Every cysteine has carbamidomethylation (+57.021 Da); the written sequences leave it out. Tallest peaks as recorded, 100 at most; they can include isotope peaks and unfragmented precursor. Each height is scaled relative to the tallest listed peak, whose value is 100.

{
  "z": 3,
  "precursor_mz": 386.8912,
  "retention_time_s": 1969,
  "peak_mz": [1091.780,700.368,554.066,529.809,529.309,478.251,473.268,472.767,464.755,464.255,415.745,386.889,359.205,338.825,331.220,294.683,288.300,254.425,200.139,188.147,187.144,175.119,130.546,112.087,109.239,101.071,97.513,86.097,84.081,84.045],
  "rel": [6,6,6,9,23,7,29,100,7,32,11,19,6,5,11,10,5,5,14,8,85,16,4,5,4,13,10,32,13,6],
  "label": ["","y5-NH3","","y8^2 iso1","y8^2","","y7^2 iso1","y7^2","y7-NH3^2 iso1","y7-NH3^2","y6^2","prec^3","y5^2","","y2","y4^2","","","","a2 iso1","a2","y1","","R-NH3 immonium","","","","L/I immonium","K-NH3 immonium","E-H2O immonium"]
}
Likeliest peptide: TLNIEKERR (99%)
Modifications: none | Molecular formula: C48H87N17O16 | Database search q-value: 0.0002 | Observed mass: 1157.652 Da | Order taken from the database: K6-E7

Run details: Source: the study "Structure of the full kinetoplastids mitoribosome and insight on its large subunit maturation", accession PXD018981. The study covers Leishmania tarentolae and Trypanosoma cruzi cruzi. Cleavage enzyme: trypsin. These spectra were measured on Q Exactive.